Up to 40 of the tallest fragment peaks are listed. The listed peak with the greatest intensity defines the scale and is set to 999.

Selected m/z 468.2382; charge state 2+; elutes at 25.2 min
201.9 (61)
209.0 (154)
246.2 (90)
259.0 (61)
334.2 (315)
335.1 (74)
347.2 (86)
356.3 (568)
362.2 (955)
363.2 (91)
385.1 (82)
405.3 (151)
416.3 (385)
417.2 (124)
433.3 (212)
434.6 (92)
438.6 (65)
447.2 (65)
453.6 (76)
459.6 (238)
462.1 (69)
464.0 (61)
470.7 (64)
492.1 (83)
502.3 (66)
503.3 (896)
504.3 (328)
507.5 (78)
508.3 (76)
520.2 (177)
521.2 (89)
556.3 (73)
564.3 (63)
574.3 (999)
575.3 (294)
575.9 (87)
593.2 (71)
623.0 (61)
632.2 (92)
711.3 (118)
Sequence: [-17.0265]-QLHASPSGR - 0.99
Modifications: cyclisation to pyroglutamate on the N-terminus | Calculated mass: 934.4621 Da | Precursor mass error: -0.2 ppm | Cleavages seen: 4 of 8
Annotation: 416.3 y4, 503.3 y5, 574.3 y6, 711.3 y7, 356.3 y7++, 362.2 b3, 433.3 b4, 520.2 b5, 556.3 y6-H2O, 502.3 b5-H2O, 334.2 a3, 405.3 a4, 459.6 precursor-H2O++, 363.2 b3 13C, 417.2 y4 13C, 504.3 y5 13C, 575.3 y6 13C

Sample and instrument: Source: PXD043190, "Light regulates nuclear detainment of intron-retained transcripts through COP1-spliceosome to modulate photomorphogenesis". Sample: Arabidopsis thaliana. Experimental condition: genotype: DCS5 overexpression (YFP tag); treatment: immunoprecipitation bait DCS5 (YFP tag). Digested with trypsin. Setup: Orbitrap Fusion, HCD. Expect fragment mass errors of up to 0.5 m/z.